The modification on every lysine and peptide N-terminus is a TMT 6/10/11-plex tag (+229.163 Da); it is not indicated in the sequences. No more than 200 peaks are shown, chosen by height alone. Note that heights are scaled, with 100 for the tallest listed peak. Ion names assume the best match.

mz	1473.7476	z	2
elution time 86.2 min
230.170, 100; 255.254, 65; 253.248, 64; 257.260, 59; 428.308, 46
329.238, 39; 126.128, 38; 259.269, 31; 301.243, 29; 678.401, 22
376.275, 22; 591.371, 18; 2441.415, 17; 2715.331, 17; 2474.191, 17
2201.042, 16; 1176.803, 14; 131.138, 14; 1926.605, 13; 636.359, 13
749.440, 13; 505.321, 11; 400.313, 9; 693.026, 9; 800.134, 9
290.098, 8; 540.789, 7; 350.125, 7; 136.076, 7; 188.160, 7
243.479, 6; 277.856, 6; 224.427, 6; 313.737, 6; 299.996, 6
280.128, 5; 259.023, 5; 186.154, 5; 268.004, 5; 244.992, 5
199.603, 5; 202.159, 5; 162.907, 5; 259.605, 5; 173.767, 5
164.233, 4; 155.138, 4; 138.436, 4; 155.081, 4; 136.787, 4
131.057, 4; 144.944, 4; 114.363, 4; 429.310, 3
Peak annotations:
y1	376.275
y2	505.321
y3	636.359
b1	329.238
b2	428.308
b3	591.371
b4	678.401
b5	749.440
a1	301.243
a2	400.313
internal-SSD	290.098
imm. Y	136.076
intact tag	230.170
reporter	126.128
reporter	131.138
b2 M+1	429.310
Shortlist:
1) VVYSAFDGTGYLFSSDVTATMEK (90%)
Mods: only the fixed ones
Calculated monoisotopic mass: 2945.4774 Da
Precursor mass error: +1.1 ppm
Intensity explained: 46%
Organism: Pisum sativum
Precursor neutral mass: 2945.481 Da

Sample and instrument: Source organism: Lathyrus oleraceus subsp. oleraceus. Sample conditions: material: seed protein isolate. Cleavage enzyme: trypsin. The instrument used was Q Exactive.